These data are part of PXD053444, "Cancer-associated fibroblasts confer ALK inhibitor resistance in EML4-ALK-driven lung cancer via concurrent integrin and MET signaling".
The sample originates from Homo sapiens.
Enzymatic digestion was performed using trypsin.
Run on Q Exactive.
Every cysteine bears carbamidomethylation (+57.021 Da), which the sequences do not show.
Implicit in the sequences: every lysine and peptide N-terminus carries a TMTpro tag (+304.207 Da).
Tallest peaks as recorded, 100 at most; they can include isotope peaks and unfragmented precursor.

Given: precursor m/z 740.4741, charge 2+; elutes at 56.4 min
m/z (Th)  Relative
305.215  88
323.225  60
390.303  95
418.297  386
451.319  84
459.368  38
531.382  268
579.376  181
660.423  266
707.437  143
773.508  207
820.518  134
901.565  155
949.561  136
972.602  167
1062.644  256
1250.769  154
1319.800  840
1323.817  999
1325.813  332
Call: LIELQAGK
Confidence: 0.99
PTMs: only the fixed ones
Calculated monoisotopic mass: 1478.9318 Da
Error: +1.3 ppm
Explained intensity: 51%
Protein match: Glucosidase 2 subunit beta (PRKCSH, P14314)
Precursor neutral mass: 1478.934 Da
Residues the ladder does not order: none
Ions assigned:
451.319 y1 +K
579.376 y3 +AG
707.437 y4 +Q
820.518 y5 +L
949.561 y6 +E
1062.644 y7 +I
418.297 b1 +L
531.382 b2 +I
660.423 b3 +E
773.508 b4 +L
901.565 b5 +Q
972.602 b6 +A
390.303 a1
305.215 intact tag